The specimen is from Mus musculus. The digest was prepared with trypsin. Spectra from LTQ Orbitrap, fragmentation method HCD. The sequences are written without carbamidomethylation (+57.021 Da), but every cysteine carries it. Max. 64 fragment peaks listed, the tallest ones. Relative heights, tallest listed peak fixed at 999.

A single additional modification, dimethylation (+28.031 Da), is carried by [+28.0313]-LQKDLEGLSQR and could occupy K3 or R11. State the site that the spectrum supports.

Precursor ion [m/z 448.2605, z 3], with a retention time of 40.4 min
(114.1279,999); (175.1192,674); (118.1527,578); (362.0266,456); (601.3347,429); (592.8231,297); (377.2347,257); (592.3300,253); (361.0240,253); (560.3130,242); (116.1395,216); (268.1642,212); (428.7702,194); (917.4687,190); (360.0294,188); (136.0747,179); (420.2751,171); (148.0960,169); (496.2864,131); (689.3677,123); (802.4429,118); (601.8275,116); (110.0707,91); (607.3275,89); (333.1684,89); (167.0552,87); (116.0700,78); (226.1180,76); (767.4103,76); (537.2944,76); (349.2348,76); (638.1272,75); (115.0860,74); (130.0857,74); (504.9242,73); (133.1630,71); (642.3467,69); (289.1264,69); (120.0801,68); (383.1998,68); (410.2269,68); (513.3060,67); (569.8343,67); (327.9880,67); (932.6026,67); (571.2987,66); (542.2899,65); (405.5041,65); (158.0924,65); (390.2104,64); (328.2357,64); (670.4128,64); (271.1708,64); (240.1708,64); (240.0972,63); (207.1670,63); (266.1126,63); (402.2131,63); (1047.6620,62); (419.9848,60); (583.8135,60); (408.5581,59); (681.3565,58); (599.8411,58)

The peptide is [+28.0313]-LQK[+28.0313]DLEGLSQR, with the modification on K3. K3 fits y1 at 175.1192, y5 at 560.3130 and y8 at 917.4687; the alternative, R11, fails to.

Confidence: 90%
Marked peaks: 114.1279 (a1), 158.0924 (y1-NH3), 175.1192 (y1), 271.1708 (b4^2), 390.2104 (y3), 513.3060 (internal QK[+28.0313]DL), 560.3130 (y5), 592.3300 (y10-H2O^2), 592.8231 (y10-NH3^2), 601.3347 (y10^2), 802.4429 (y7), 917.4687 (y8)